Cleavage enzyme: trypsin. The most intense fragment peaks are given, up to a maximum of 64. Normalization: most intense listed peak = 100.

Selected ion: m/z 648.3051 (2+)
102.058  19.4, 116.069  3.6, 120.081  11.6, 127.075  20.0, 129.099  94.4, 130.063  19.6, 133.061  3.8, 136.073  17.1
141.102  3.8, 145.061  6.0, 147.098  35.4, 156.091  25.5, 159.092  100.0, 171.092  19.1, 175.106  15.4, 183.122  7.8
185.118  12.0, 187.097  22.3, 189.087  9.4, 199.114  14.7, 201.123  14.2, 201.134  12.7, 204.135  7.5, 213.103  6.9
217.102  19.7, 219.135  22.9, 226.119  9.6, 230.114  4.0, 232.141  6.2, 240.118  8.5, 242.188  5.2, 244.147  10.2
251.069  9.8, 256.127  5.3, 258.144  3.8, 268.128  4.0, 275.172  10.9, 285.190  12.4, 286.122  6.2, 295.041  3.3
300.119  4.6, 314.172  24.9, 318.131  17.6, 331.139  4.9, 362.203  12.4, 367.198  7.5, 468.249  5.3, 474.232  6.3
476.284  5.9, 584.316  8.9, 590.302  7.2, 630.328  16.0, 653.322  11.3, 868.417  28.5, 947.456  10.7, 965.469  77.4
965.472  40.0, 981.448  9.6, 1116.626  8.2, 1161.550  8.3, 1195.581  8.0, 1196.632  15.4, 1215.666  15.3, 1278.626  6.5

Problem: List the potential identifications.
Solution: SGWPSQGQTYGK
Match confidence: 99%

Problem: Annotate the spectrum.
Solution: b2 = 145.061, imm W = 159.092, y2 = 204.135, b3 = 331.139, y3 = 367.198, y4 = 468.249, y9-H2O^2 = 474.232, y6 = 653.322, y8 = 868.417, y9-H2O = 947.456, y9 = 965.469